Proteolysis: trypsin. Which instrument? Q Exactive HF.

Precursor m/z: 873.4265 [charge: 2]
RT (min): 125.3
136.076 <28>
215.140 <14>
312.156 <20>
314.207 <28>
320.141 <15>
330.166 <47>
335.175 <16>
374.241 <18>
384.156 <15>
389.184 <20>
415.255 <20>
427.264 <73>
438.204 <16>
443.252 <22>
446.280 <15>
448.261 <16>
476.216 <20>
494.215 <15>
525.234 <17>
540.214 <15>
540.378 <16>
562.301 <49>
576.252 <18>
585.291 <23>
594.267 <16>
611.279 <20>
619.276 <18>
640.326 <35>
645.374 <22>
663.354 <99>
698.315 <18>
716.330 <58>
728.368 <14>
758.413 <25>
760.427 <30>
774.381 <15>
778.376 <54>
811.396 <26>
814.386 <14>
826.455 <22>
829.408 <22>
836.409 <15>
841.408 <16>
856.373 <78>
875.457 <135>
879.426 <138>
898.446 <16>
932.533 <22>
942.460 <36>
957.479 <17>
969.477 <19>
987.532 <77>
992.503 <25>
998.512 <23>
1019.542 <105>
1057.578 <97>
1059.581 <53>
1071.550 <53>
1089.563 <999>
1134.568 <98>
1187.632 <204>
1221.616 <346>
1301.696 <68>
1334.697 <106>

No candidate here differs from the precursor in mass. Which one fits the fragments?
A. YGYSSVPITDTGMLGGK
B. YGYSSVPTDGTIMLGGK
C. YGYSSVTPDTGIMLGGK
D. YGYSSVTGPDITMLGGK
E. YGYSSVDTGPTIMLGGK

Answer: A, YGYSSVPITDTGMLGGK.

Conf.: 0.99
Labelled peaks:
374.24	y4
562.30	y6
663.35	y7
778.38	y8
879.43	y9
992.50	y10
1089.56	y11
384.16	b3
1071.55	y11-H2O
540.21	b5-H2O
312.16	internal ITD-H2O
330.17	internal ITD
585.29	internal PITDTG
136.08	Imm-Y